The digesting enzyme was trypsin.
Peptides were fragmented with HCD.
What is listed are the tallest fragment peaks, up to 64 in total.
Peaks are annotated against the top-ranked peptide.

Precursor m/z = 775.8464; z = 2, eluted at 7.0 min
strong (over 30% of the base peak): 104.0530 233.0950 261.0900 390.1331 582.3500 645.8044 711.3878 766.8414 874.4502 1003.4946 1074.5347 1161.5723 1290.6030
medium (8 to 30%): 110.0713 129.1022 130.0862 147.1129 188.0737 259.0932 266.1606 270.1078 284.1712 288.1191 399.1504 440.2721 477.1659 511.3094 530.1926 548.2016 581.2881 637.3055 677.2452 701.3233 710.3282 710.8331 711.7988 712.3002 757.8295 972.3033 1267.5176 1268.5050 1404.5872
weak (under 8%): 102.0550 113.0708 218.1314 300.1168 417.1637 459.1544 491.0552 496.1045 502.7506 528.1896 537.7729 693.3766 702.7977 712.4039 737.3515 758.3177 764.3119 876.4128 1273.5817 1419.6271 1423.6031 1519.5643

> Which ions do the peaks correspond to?
ion	m/z
y1 +K	147.1129
y2 +H	284.1712
y3 +R	440.2721
y4 +A	511.3094
y5 +A	582.3500
y6 +E	711.3878
y7 +Y	874.4502
y8 +E	1003.4946
y9 +A	1074.5347
y9++	537.7729
y10 +S	1161.5723
y10++	581.2881
y11 +E	1290.6030
y11++	645.8044
y12 +E	1419.6271
y12++	710.3282
b2 +ME	261.0900
b3 +E	390.1331
b4 +S	477.1659
b5 +A	548.2016
b6 +E	677.2452
b11	1267.5176
b12 +H	1404.5872
b12++	702.7977
y1-H2O	129.1022
y1-NH3	130.0862
y2-H2O	266.1606
y6-H2O	693.3766
y11-NH3	1273.5817
y12-H2O++	701.3233
b4-H2O	459.1544
b5-H2O	530.1926
a2	233.0950
precursor-H2O++	766.8414
internal EE	259.0932
internal ESA-H2O	270.1078
internal ESA	288.1191
internal EESA	417.1637
E immonium	102.0550
M immonium	104.0530
H immonium	110.0713
y12++ 13C	710.8331

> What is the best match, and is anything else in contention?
{"MEESAEYEAARHK": "confident, 99%"}

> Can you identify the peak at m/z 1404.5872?
The peak at m/z 1404.5872 belongs to b12, i.e. the first 12 residues (MEESAEYEAARH), charge 1+.

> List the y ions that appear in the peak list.
y1, y2, y3, y4, y5, y6, y7, y8, y9, y10, y11 and y12.